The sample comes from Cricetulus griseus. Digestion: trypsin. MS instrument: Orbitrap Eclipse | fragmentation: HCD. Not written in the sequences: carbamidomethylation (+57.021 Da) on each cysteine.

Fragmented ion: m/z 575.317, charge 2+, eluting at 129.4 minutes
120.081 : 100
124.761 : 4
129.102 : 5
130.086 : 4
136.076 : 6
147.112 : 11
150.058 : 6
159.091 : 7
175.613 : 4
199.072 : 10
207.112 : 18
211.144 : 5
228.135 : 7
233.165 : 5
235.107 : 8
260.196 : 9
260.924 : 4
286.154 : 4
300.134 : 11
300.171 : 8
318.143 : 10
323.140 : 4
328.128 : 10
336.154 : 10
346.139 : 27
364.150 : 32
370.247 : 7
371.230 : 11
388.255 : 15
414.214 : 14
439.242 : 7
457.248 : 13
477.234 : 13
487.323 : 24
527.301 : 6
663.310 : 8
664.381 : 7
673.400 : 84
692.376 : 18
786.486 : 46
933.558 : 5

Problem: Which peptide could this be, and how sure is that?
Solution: [+42.0106]-SSFIWVQLK (high, 99%)

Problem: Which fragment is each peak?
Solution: 120.081 = immonium F; 129.102 = y1-18; 130.086 = y1-17; 147.112 = y1; 159.091 = immonium W; 199.072 = b2-18; 207.112 = internal-SF-28; 228.135 = internal-VQ; 235.107 = internal-SF; 260.196 = y2; 286.154 = internal-WV; 300.171 = internal-IW; 336.154 = a3; 346.139 = b3-18; 364.150 = b3; 370.247 = y3-18; 371.230 = y3-17; 388.255 = y3; 414.214 = internal-WVQ; 477.234 = b4; 487.323 = y4; 663.310 = b5; 673.400 = y5; 786.486 = y6; 933.558 = y7

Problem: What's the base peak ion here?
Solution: The ion immonium F gives the peak at m/z 120.081; it corresponds to the immonium ion of phenylalanine.

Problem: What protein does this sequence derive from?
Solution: Programmed cell death 6-interacting protein (Pdcd6ip, A0A9J7FXQ8), residues 2 to 10; the same sequence is also encoded elsewhere (other genes: 1).

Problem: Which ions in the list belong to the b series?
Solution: b3, b4 and b5.

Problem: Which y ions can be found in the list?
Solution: y1, y2, y3, y4, y5, y6 and y7.